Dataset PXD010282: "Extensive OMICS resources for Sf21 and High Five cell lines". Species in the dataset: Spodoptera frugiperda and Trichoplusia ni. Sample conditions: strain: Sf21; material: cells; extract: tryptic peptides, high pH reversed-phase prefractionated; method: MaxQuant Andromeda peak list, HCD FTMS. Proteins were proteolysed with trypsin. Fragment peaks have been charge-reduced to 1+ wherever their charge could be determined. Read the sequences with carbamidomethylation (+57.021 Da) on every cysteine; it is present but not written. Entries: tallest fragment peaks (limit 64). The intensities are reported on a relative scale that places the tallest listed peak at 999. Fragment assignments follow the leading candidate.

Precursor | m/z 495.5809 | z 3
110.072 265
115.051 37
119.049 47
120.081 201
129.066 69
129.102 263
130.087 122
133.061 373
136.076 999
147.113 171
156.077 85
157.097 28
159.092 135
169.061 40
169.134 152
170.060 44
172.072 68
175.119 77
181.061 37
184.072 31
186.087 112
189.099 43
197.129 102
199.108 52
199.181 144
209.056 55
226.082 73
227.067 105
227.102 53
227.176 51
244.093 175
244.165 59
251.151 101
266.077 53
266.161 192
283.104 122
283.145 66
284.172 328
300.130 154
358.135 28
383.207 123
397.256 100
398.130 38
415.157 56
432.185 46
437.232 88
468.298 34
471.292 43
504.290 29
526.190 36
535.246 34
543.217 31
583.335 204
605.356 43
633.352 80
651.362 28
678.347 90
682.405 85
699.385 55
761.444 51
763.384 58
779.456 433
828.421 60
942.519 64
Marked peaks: 147.113 is y1 +K | 284.172 is y2 +H | 397.256 is y3 +L | 583.335 is y4 +W | 682.405 is y5 +V | 779.456 is y6 +P | 942.519 is y7 +Y | 244.093 is b2 +DQ | 358.135 is b3 +N | 415.157 is b4 +G | 543.217 is b5 +Q | 129.102 is y1-H2O | 130.087 is y1-NH3 | 266.161 is y2-H2O | 226.082 is b2-H2O | 227.067 is b2-NH3 | 398.130 is b4-NH3 | 526.190 is b5-NH3 | 169.134 is int(PV-CO) | 172.072 is int(NG) | 186.087 is int(GQ) | 197.129 is int(PV) | 251.151 is int(LH) | 300.130 is int(QNG) | 383.207 is int(PVW) | 437.232 is int(WLH) | 633.352 is int(PVWLH) | 110.072 is imm H | 136.076 is imm Y | 159.092 is imm W
Peptide: DQNGQYPVWLHK - very strong
Modifications: none
Chemical formula: C68H97N19O19
Share of listed intensity explained: 68%
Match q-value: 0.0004
Precursor neutral mass: 1483.721 Da